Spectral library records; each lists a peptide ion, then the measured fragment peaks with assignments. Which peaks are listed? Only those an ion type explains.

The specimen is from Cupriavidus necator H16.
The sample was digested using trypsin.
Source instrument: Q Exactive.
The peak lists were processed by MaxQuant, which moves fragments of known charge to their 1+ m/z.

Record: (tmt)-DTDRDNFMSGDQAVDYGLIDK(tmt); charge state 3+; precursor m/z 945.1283
101.072/4 [Q immonium] 120.082/8 [F immonium] 136.077/15 [Y immonium] 230.171/43 [intact tag] 336.120/7 [internal DYG]
345.199/11 [b1] 376.277/61 [y1] 491.304/30 [y2] 547.263/4 [b7++] 561.274/14 [b3]
604.388/27 [y3] 717.375/4 [b4] 717.473/9 [y4] 774.494/27 [y5] 832.402/17 [b5]
929.415/5 [b6-NH3] 937.557/26 [y6] 1052.584/23 [y7] 1076.485/8 [b7-NH3] 1151.653/8 [y8]
1196.559/8 [a8] 1222.690/4 [y9] 1224.556/7 [b8] 1283.589/4 [a9] 1311.587/4 [b9]
1350.749/3 [y10] 1368.607/5 [b10] 1465.621/6 [b11-H2O] 1483.635/100 [b11] 1583.697/11 [a12]
1593.677/5 [b12-H2O] 1611.693/46 [b12] 1654.733/13 [a13] 1682.730/35 [b13] 1753.807/5 [a14]
1781.799/12 [b14] 1896.825/55 [b15] 2059.887/6 [b16] 2116.909/14 [b17] 2229.992/4 [b18]
2273.107/4 [y18] 2458.097/4 [b20] 2833.373/38 [p]
Confidence in the match: secure

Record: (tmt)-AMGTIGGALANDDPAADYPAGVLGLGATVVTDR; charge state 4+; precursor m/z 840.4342
136.077/27 [Y immonium] 141.103/14 [internal PA-CO] 143.119/9 [internal IG-CO] 158.093/6 [y1-NH3] 169.098/24 [internal PA]
171.114/7 [internal IG] 175.120/40 [y1] 185.129/4 [internal AL] 186.088/7 [internal AN] 201.124/4 [internal TV]
226.120/20 [internal PAG] 228.136/6 [internal IGG] 230.078/6 [internal ND] 230.172/21 [intact tag] 240.136/9 [internal PAA]
284.126/5 [internal DPA] 299.173/4 [internal LAN] 301.209/7 [b1] 325.189/11 [internal PAGV] 345.107/4 [internal NDD]
355.163/32 [internal DPAA] 391.195/8 [y3] 416.144/5 [internal ANDD] 432.251/5 [b2] 490.265/11 [y4]
518.228/6 [internal PAADY] 572.309/7 [b4-H2O] 589.333/7 [y5] 590.319/25 [b4] 685.392/11 [b5-H2O]
690.380/14 [y6] 703.403/25 [b5] 760.427/35 [b6] 761.419/18 [y7] 817.447/53 [b7]
818.440/69 [y8] 860.490/10 [a8] 888.483/100 [b8] 931.524/15 [y9] 988.544/54 [y10]
1001.569/29 [b9] 1072.606/18 [b10] 1101.629/28 [y11] 1257.721/8 [y13] 1328.748/4 [y14]
1416.699/14 [b13] 1425.808/24 [y15]
Confidence in the match: secure